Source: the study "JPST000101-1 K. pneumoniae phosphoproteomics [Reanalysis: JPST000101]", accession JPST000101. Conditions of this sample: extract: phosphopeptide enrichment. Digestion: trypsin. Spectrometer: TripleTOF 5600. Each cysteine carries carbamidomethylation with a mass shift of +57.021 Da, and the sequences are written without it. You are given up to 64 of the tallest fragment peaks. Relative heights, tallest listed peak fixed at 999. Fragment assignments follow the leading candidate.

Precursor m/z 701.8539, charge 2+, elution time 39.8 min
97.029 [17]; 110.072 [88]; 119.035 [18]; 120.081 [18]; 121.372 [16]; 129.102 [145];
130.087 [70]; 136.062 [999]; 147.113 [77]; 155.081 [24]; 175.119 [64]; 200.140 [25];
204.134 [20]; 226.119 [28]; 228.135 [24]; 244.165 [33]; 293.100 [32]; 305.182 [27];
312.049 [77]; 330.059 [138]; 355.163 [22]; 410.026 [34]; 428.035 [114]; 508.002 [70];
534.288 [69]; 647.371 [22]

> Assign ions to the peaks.
147.113: y(1) +K, 204.134: y(2) +G, 305.182: y(3) +T, 534.288: y(6) +GTA, 647.371: y(7) +L, 155.081: b(2) +PG, 226.119: b(3) +A, 355.163: b(4) +E, 129.102: y(1)-18, 130.087: y(1)-17

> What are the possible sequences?
PGAECQLLGTATGK
ID confidence: 0.99
Close rivals: none

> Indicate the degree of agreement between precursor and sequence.
Calculation gives m/z 701.8534, hence an error of +0.7 ppm.

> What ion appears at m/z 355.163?
mz=355.163; ion=b(4); description=the first 4 residues (PGAE), charge 1+

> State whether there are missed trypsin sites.
Zero missed sites.

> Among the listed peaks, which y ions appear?
y1, y2, y3, y6 and y7.